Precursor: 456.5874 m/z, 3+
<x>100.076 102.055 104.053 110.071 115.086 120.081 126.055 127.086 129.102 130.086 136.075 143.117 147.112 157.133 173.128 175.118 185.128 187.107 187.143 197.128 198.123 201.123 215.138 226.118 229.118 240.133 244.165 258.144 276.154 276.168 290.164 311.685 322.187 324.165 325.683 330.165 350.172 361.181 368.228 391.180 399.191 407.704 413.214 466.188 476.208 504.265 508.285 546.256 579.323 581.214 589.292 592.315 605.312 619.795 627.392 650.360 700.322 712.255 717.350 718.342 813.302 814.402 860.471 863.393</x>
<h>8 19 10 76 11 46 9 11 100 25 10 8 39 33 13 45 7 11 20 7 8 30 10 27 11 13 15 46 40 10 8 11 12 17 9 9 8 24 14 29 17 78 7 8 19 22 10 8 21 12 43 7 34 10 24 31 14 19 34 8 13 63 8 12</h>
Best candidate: ALHK[Carboxymethyl]AALTIDEK - 75%
Fragment ions: 147.112 y1; 276.154 y2; 391.180 y3; 504.265 y4; 605.312 y5; 860.471 y8; 592.315 y10²⁺; 185.128 b2; 322.187 b3; 508.285 b4; 579.323 b5; 290.164 b5²⁺; 650.360 b6; 325.683 b6²⁺; 129.102 y1-H2O; 130.086 y1-NH3; 258.144 y2-H2O; 157.133 a2; 330.165 int TID; 102.055 Imm-E; 110.071 Imm-H

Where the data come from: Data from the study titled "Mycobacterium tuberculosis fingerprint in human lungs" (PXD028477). Species in the dataset: Homo sapiens and Mycobacterium tuberculosis H37Rv. Sample details: material: exhaled breath condensate; extract: total protein, trypsin digest. Digestion protease: trypsin. Instrument of acquisition: Q Exactive HF-X.